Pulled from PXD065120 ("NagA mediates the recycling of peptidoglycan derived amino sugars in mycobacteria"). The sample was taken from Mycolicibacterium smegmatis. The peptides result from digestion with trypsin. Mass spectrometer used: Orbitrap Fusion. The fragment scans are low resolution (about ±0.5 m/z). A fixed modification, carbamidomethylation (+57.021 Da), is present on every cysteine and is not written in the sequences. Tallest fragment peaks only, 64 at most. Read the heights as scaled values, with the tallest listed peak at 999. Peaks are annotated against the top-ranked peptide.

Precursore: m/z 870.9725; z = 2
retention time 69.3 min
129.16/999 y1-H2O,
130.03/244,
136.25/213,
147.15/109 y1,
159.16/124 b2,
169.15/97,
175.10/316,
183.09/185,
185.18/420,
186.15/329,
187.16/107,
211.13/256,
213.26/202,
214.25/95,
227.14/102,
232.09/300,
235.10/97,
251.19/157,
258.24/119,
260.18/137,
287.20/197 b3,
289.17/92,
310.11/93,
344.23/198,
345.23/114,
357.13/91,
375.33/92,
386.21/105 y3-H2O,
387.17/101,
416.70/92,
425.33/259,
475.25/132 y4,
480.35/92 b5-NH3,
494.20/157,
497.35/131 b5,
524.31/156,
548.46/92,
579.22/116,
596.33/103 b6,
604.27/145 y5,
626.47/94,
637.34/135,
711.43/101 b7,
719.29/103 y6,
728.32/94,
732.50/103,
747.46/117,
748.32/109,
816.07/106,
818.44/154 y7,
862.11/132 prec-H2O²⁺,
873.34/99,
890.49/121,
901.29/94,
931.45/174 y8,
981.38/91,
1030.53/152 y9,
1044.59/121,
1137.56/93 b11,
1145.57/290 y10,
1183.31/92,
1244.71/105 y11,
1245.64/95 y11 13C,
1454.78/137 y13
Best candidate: TGKPLVDVIVDEAEQK (confident)
Mods: none | Molecular formula: C76H129N19O27 | Monoisotopic mass: 1739.9305 Da | Precursor error: -0.0 ppm | Share of listed intensity explained: 36% | From protein: 6-phosphogluconate dehydrogenase, decarboxylating (gnd, A0QYE7) | Species: Mycolicibacterium smegmatis | Residues the ladder does not order: T1-G2, P4-L5, A13-Q15